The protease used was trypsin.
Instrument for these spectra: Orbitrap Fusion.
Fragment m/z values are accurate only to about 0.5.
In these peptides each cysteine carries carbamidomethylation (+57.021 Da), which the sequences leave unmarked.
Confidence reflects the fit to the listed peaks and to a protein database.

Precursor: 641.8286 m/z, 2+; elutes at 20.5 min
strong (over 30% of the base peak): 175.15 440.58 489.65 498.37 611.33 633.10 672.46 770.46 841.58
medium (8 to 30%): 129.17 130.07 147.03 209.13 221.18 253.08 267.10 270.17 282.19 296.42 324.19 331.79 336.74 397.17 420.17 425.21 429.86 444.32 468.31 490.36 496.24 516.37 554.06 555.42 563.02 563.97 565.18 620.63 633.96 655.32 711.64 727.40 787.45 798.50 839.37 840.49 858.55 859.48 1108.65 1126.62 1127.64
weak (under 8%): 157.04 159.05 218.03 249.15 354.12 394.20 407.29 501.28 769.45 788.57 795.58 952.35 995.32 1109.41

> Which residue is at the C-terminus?
Arginine (R).

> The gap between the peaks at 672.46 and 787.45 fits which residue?
Subtraction gives 114.99, which matches the residue mass of aspartate (D) (115.03).

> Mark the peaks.
498.37 (y8++); 633.10 (parent-H2O++); 175.15 (y1); 611.33 (b6); 672.46 (y5); 770.46 (y6-NH3); 563.02 (y9++); 425.21 (b4); 444.32 (y3); 496.24 (b5); 397.17 (a4); 858.55 (y7); 839.37 (b8); 1108.65 (b10); 787.45 (y6); 429.86 (y7++); 420.17 (b8++); 859.48 (y7 isotope); 270.17 (b3-H2O); 336.74 (y5++); 407.29 (b4-H2O); 394.20 (y6++); 159.05 (b2); 157.04 (y1-H2O); 769.45 (y6-H2O); 788.57 (y6 isotope); 952.35 (b9)

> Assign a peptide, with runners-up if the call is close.
1. ASEHADVEIRR (0.99)